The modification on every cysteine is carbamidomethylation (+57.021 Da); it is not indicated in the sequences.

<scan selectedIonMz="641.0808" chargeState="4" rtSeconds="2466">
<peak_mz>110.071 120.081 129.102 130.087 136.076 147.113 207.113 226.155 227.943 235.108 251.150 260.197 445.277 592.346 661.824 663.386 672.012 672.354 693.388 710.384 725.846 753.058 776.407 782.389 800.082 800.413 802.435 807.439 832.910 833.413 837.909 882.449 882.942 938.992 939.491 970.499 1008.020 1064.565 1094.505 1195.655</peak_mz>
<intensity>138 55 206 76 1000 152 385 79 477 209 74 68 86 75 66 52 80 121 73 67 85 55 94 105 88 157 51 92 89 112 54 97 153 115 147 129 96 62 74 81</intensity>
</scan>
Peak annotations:
147.113	y1 +K
260.197	y2 +L
445.277	y5 +GGA
592.346	y6 +F
693.388	y7 +T
807.439	y8 +N
970.499	y9 +Y
1195.655	y11 +PK
832.910	y14 2+ +HW[+31.9898]N
882.449	y15 2+ +V
938.992	y16 2+ +L
672.012	y17 3+ +H
776.407	y20 3+ +AEL
800.082	y21 3+ +A
235.108	b2 +YA
129.102	y1-H2O
130.087	y1-NH3
207.113	a2
226.155	PK internal
251.150	LH internal
110.071	Imm-H
120.081	Imm-F
136.076	Imm-Y
800.413	y21 3+ iso1
833.413	y14 2+ iso1
939.491	y16 2+ iso1
Peptide: YAAELHLVHW[+31.9898]NPKYNTFGGALK (fairly confident, 85%)
Molecular formula: C120H173N31O32 | Theoretical neutral mass: 2560.2863 Da | Precursor error: +3.0 ppm | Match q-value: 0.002 | Measured neutral mass: 2560.294 Da

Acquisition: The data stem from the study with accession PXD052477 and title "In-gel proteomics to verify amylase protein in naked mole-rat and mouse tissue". Species in the dataset: Mus musculus and Heterocephalus glaber. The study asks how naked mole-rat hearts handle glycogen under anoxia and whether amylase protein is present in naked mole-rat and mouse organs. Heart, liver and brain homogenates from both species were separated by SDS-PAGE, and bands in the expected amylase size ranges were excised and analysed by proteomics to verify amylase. Sample conditions: extract: in-gel tryptic digest. Proteins were proteolysed with trypsin. Instrument: Orbitrap Exploris 480 (fragmentation by HCD).